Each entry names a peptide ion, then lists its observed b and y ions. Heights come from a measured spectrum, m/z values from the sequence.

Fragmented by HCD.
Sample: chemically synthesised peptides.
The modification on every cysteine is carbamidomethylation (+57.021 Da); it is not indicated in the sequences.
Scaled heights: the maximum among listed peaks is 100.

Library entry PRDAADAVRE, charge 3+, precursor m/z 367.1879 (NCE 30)
'185.098','46.0' b3²⁺
'220.616','44.0' b4²⁺
'254.161','12.0' b2
'256.135','9.0' b5²⁺
'304.162','41.0' y2
'313.648','17.0' b6²⁺
'369.188','56.0' b3
'398.701','9.0' b8²⁺
'403.230','76.0' y3
'440.225','100.0' b4
'474.267','92.0' y4
'501.752','9.0' y9²⁺
'511.262','41.0' b5
'589.294','89.0' y5
'626.289','32.0' b6
'660.331','12.0' y6
'697.326','5.0' b7

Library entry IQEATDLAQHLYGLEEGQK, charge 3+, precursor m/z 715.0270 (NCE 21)
'242.150','41.7' b2
'371.193','8.3' b3
'442.230','4.2' b4
'686.846','4.2' y12²⁺
'703.362','4.2' y6
'743.388','6.2' y13²⁺
'760.384','4.2' y7
'800.902','6.2' y14²⁺
'851.426','12.5' y15²⁺
'886.944','22.9' y16²⁺
'923.447','4.2' y8
'951.466','100.0' y17²⁺
'1015.495','6.2' y18²⁺

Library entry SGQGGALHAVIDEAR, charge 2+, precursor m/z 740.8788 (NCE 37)
'145.061','7.0' b2
'175.119','34.0' y1
'246.156','59.0' y2
'273.119','10.0' b3
'375.199','55.0' y3
'455.741','24.0' y8²⁺
'458.199','11.0' b6
'490.226','16.0' y4
'512.283','25.0' y9²⁺
'603.310','34.0' y5
'604.823','9.0' y12²⁺
'702.378','42.0' y6
'708.342','13.0' b8
'773.415','99.0' y7
'779.379','15.0' b9
'878.448','10.0' b10
'910.474','100.0' y8
'1023.558','48.0' y9
'1094.595','10.0' y10
'1106.559','5.0' b12
'1151.617','14.0' y11
'1208.638','35.0' y12
'1235.601','5.0' b13

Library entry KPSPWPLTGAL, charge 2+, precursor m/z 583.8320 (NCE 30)
'132.102','100.0' y1
'203.139','55.0' y2
'226.155','18.0' b2
'260.160','18.0' y3
'313.187','12.0' b3
'347.190','28.0' b6²⁺
'361.208','29.0' y4
'403.732','7.0' b7²⁺
'410.240','4.0' b4
'454.255','14.0' b8²⁺
'482.766','24.0' b9²⁺
'518.285','33.0' b10²⁺
'571.345','52.0' y6
'596.319','67.0' b5
'693.372','4.0' b6
'806.456','68.0' b7
'854.477','3.0' y8
'907.504','59.0' b8
'964.525','90.0' b9
'1035.562','89.0' b10

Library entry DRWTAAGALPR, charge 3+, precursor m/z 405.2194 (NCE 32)
'136.589','1.0' y2²⁺
'175.119','33.0' y1
'193.132','3.0' y3²⁺
'272.135','13.0' b2
'272.172','61.0' y2
'385.256','33.0' y3
'456.293','24.0' y4
'458.215','5.0' b3
'513.314','100.0' y5
'559.262','30.0' b4
'584.352','39.0' y6
'630.299','39.0' b5
'655.389','5.0' y7
'701.337','7.0' b6
'758.358','11.0' b7
'829.395','5.0' b8

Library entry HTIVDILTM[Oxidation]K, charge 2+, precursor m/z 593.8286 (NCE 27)
'147.113','14.0' y1
'239.114','100.0' b2
'294.148','22.0' y2
'352.198','14.0' b3
'395.196','27.0' y3
'396.734','2.0' b7²⁺
'451.266','10.0' b4
'508.280','11.0' y4
'566.293','27.0' b5
'621.364','27.0' y5
'679.377','15.0' b6
'736.391','16.0' y6
'792.461','17.0' b7
'835.459','29.0' y7
'893.509','7.0' b8
'948.543','66.0' y8
'1040.544','4.0' b9
'1049.591','46.0' y9

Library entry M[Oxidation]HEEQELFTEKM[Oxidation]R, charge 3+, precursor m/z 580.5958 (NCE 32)
'175.119','8.0' y1
'225.628','6.0' y3²⁺
'285.102','30.0' b2
'290.150','3.0' y4²⁺
'322.154','6.0' y2
'336.126','9.0' b5²⁺
'340.673','19.0' y5²⁺
'400.648','19.0' b6²⁺
'414.144','14.0' b3
'414.208','25.0' y6²⁺
'450.249','18.0' y3
'457.190','5.0' b7²⁺
'470.750','19.0' y7²⁺
'535.271','5.0' y8²⁺
'543.187','17.0' b4
'579.292','27.0' y4
'599.300','6.0' y9²⁺
'663.822','14.0' y10²⁺
'671.245','31.0' b5
'680.340','73.0' y5
'728.343','43.0' y11²⁺
'796.872','17.0' y12²⁺
'800.288','100.0' b6
'827.408','64.0' y6
'913.372','40.0' b7
'940.492','12.0' y7
'1060.440','5.0' b8
'1069.535','4.0' y8

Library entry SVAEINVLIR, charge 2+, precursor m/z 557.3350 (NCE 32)
'175.119','8.0' y1
'187.108','34.0' b2
'258.145','12.0' b3
'288.203','5.0' y2
'364.245','2.0' y6²⁺
'387.187','7.0' b4
'401.287','10.0' y3
'500.355','7.0' y4
'614.398','34.0' y5
'727.482','39.0' y6
'856.525','29.0' y7
'927.562','100.0' y8

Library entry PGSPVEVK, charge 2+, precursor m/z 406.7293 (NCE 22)
'147.113','27.0' y1
'155.081','37.0' b2
'242.114','39.0' b3
'246.181','70.0' y2
'286.176','5.0' y5²⁺
'329.692','4.0' y6²⁺
'339.166','2.0' b4
'375.224','6.0' y3
'438.235','9.0' b5
'474.292','4.0' y4
'567.277','48.0' b6
'571.345','50.0' y5
'658.377','44.0' y6
'666.346','12.0' b7
'715.398','100.0' y7

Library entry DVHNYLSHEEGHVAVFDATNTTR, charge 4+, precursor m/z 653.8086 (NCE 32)
'175.119','5.0' y1
'215.103','2.0' b2
'276.167','3.0' y2
'296.656','1.0' y5²⁺
'352.162','13.0' b3
'377.214','9.0' y3
'463.222','3.0' y8²⁺
'466.204','6.0' b4
'473.541','35.0' b12³⁺
'483.725','3.0' b8²⁺
'491.257','27.0' y4
'506.564','26.0' b13³⁺
'530.243','48.0' b14³⁺
'548.246','4.0' b9²⁺
'563.266','9.0' b15³⁺
'592.305','38.0' y5
'612.288','2.0' b16³⁺
'612.768','2.0' b10²⁺
'629.268','8.0' b5
'641.278','12.0' b11²⁺
'650.631','14.0' b17³⁺
'663.342','48.0' y6
'674.310','1.0' b18³⁺
'709.808','100.0' b12²⁺
'742.352','7.0' b6
'754.358','1.0' y20³⁺
'759.342','20.0' b13²⁺
'778.369','60.0' y7
'794.861','34.0' b14²⁺
'800.044','2.0' y21³⁺
'823.892','2.0' y15²⁺
'829.384','4.0' b7
'844.395','10.0' b15²⁺
'892.422','1.0' y16²⁺
'917.929','1.0' b16²⁺
'925.437','59.0' y8
'975.442','5.0' b17²⁺
'1010.961','2.0' b18²⁺
'1024.506','21.0' y9
'1095.543','14.0' y10
'1194.611','2.0' y11
'1224.528','2.0' b10
'1281.549','6.0' b11

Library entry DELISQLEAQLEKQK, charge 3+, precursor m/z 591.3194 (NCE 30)
'147.113','4.0' y1
'245.077','76.0' b2
'275.171','3.0' y2
'358.161','28.0' b3
'403.266','6.0' y3
'422.748','2.0' y7²⁺
'471.245','2.0' b4
'487.269','2.0' y8²⁺
'532.309','5.0' y4
'543.811','8.0' y9²⁺
'607.841','9.0' y10²⁺
'645.393','5.0' y5
'651.357','100.0' y11²⁺
'707.899','68.0' y12²⁺
'764.441','50.0' y13²⁺
'773.452','4.0' y6
'844.489','12.0' y7
'973.531','14.0' y8
'1086.615','11.0' y9
'1301.706','4.0' y11